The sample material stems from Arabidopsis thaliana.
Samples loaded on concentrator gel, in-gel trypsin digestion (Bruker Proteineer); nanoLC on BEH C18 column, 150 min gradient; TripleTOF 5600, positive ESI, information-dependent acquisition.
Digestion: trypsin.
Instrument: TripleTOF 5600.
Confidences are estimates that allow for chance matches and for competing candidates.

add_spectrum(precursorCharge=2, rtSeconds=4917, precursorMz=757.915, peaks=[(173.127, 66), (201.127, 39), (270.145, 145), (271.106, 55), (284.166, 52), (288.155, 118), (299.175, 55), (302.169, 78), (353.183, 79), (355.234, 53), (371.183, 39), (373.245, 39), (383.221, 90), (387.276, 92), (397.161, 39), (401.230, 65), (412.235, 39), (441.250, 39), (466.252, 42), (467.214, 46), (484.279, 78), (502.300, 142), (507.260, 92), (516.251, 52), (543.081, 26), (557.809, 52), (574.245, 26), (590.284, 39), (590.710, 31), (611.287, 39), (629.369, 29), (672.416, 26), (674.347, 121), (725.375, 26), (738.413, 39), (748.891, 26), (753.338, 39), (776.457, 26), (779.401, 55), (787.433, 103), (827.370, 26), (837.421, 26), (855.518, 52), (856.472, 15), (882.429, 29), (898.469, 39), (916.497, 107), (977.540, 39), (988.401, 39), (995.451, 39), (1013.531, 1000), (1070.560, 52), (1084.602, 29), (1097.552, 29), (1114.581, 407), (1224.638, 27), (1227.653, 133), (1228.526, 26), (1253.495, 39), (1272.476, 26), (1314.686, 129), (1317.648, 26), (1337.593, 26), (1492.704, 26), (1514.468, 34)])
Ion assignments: 387.276 [y3 +IVR]; 502.300 [y4 +D]; 674.347 [y6 +GD]; 787.433 [y7 +I]; 507.260 [y9²⁺ +PE]; 1114.581 [y10 +T]; 1227.653 [y11 +I]; 1314.686 [y12 +S]; 288.155 [b3 +SIS]; 1013.531 [b10]; 898.469 [y8-H2O]; 1097.552 [y10-NH3]; 270.145 [b3-H2O]; 484.279 [b5-H2O]; 173.127 [a2]; 748.891 [prec-H2O²⁺]; 302.169 [internal SIT]
Call: SISITPEIGDDIVR - confident, 99%
Modifications: none | Chemical formula: C65H111N17O24 | Monoisotopic mass: 1513.7988 Da | Matched intensity: 59% | Backbone bonds with an ion: 8 of 13 | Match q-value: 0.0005